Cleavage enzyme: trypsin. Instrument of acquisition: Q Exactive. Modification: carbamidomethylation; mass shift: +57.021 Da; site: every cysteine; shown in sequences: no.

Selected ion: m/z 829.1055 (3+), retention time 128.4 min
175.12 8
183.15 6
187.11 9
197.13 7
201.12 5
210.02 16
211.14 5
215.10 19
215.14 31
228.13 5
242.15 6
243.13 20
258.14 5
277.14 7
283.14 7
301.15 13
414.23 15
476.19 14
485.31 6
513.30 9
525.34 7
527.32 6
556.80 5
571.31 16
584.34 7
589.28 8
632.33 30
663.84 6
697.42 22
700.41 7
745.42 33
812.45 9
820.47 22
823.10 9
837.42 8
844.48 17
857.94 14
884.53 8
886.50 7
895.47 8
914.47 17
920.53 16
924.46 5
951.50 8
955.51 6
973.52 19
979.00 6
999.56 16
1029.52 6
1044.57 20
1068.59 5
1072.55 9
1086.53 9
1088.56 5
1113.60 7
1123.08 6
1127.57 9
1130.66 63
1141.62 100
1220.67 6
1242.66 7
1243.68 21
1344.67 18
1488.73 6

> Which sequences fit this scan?
1) KGDIVAIDGKDMTPAEVLTELNR | very high, 99%

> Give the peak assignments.
y1 175.12, internal LT-H2O 197.13, internal LT 215.14, internal LN 228.13, internal EL 243.13, b3-H2O 283.14, b3 301.15, b4 414.23, a5 485.31, b5 513.30, b11^2 556.80, y10^2 571.31, b6 584.34, y5 632.33, b13-H2O^2 663.84, b7 697.42, y6 745.42, b8 812.45, p-H2O^3 823.10, y15^2 837.42, y7 844.48, y8-H2O 955.51, y8 973.52, y9 1044.57, y10 1141.62, y11 1242.66, b13 1344.67, y13 1488.73

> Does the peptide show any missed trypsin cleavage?
The peptide has 2, after K1 and K10.